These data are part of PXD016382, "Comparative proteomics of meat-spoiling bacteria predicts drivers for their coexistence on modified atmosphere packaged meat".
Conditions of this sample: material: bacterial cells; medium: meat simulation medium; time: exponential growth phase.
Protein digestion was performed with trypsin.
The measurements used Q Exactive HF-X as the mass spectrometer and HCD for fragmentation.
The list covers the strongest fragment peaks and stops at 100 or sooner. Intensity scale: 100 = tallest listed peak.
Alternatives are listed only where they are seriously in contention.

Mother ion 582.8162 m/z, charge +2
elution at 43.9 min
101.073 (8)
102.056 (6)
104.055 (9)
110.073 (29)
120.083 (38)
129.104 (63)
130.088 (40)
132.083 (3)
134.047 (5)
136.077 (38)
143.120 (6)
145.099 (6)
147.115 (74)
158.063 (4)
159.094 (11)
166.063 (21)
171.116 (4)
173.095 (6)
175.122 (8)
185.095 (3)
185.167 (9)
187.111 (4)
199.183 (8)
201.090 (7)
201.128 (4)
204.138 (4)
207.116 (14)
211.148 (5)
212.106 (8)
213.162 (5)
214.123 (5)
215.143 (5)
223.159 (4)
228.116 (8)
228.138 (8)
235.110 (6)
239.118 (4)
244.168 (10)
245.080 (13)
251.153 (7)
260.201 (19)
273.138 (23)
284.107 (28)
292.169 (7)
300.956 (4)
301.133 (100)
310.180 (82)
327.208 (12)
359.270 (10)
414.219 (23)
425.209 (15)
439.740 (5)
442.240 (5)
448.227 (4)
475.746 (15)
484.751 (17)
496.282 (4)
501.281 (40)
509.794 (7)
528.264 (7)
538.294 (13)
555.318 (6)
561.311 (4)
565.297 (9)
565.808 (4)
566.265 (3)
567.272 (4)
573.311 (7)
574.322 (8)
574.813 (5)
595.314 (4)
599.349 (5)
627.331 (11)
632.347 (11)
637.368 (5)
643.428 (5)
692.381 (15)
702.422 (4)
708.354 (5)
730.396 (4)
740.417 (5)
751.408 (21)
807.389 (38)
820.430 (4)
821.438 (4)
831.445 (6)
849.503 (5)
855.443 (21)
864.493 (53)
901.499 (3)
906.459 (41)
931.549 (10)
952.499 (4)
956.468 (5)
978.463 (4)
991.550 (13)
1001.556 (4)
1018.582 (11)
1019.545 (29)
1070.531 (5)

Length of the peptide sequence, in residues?
The peptide has 9 residues.

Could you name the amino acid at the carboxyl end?
Lysine, written K.

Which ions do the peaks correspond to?
147.12: y1 +K, 310.18: y2 +Y, 425.21: y3 +D, 538.29: y4 +L, 637.37: y5 +V, 751.41: y6 +N, 864.49: y7 +L, 1001.56: y8 +H, 501.28: y8 2+, 301.13: b2 +YH, 414.22: b3 +L, 528.26: b4 +N, 627.33: b5 +V, 740.42: b6 +L, 855.44: b7 +D, 129.10: y1-H2O, 130.09: y1-NH3, 292.17: y2-H2O, 273.14: a2, 185.17: int(VL-CO), 213.16: int(VL), 214.12: int(NV), 223.16: int(HL-CO), 228.14: int(LN), 251.15: int(HL), 327.21: int(LNV), 110.07: Imm-H, 136.08: Imm-Y

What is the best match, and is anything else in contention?
YHLNVLDYK
Estimated probability: 99%

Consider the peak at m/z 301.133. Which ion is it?
The m/z 301.133 peak is b2, meaning the first 2 residues (YH), charge 1+.

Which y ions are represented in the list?
y1, y2, y3, y4, y5, y6, y7 and y8.